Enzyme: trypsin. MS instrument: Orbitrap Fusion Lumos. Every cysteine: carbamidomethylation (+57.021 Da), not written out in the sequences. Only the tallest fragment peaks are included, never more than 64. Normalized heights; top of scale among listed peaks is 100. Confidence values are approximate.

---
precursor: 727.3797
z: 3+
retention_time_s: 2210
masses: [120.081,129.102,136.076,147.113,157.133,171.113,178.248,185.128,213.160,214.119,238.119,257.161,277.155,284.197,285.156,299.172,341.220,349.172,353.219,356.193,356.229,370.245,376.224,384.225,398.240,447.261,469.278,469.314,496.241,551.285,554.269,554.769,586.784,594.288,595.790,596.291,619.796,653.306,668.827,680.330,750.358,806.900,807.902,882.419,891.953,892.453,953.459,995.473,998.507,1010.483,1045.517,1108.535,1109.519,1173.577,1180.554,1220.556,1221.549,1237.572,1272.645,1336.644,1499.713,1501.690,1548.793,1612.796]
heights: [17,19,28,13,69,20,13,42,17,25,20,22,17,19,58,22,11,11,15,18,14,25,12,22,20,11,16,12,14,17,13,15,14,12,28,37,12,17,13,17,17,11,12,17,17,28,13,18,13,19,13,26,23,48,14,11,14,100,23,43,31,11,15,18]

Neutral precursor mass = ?
2179.117 Da, which is the difference m/z − 1.00728 multiplied by 3.

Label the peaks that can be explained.
129.102: y1-H2O | 136.076: immonium Y | 147.113: y1 | 157.133: a2 | 171.113: VA internal | 185.128: b2 | 213.160: VL internal | 214.119: GGV internal | 277.155: LY internal | 284.197: AVL internal | 285.156: AGGV internal | 299.172: b4 | 370.245: a5 | 376.224: VLY internal | 398.240: b5 | 447.261: AVLY internal | 469.278: b6 | 551.285: y4 | 668.827: y12²⁺ | 680.330: y5 | 750.358: y13²⁺ | 806.900: y14²⁺ | 891.953: y16²⁺ | 892.453: y16²⁺ iso1 | 995.473: y8 | 998.507: y19²⁺ | 1045.517: y9-CH4SO | 1109.519: y9 | 1173.577: y11-CH4SO | 1180.554: y10 | 1220.556: y11-NH3 | 1221.549: y11-NH3 iso1 | 1237.572: y11 | 1272.645: y12-CH4SO | 1336.644: y12 | 1499.713: y13 | 1548.793: y14-CH4SO | 1612.796: y14

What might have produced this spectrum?
1) LAGGVAVLYVGANSEVEM(+15.99)KEK (near certain, 99%)

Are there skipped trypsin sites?
Cleavage did not occur after K19; the total is 1.

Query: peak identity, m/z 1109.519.
It is y9 at m/z 1109.519: the last 9 residues (NSEVEMKEK), charge 1+.

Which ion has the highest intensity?
The ion y11 gives the peak at m/z 1237.572; it corresponds to the last 11 residues (GANSEVEMKEK), charge 1+.

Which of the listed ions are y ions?
y1, y4, y5, y8, y9, y10, y11, y12, y13, y14, y16 and y19.